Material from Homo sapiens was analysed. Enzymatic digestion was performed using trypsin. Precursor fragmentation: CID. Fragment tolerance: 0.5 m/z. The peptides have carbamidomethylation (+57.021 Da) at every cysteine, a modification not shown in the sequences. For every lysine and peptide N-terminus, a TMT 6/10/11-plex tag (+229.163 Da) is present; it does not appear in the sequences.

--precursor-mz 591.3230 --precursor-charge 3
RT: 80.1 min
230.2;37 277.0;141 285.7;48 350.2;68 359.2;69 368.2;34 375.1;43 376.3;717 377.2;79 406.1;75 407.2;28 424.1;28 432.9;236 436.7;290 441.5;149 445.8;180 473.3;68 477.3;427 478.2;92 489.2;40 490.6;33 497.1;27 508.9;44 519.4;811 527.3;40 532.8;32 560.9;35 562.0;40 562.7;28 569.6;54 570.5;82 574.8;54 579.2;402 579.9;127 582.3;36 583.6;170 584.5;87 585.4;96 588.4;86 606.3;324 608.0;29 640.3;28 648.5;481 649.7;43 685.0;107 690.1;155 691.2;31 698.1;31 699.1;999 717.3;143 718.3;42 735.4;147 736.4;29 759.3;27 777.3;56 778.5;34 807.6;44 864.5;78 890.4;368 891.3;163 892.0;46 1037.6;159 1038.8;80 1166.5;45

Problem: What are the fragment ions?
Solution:
376.3 → y1+
477.3 → y2+
606.3 → y3+
735.4 → y4+
368.2 → y4++
441.5 → y5++
777.3 → b5+
890.4 → b6+
445.8 → b6++
1037.6 → b7+
519.4 → b7++
1166.5 → b8+
583.6 → b8++
648.5 → b9++
699.1 → b10++
588.4 → y3-H2O+
717.3 → y4-H2O+
432.9 → y5-H2O++
436.7 → b6-H2O++
690.1 → b10-H2O++ or b4+
585.4 → precursor-H2O+++
377.2 → y1+ 13C
478.2 → y2+ 13C
736.4 → y4+ 13C
891.3 → b6+ 13C

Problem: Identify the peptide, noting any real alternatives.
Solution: ESLMSLFEETK [very strong]

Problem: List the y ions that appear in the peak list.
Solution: y1, y2, y3, y4 and y5.

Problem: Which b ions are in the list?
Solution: b5, b6, b7, b8, b9 and b10.

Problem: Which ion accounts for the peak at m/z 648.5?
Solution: The peak at m/z 648.5 comes from b9++, that is, the first 9 residues (ESLMSLFEE), charge 2+.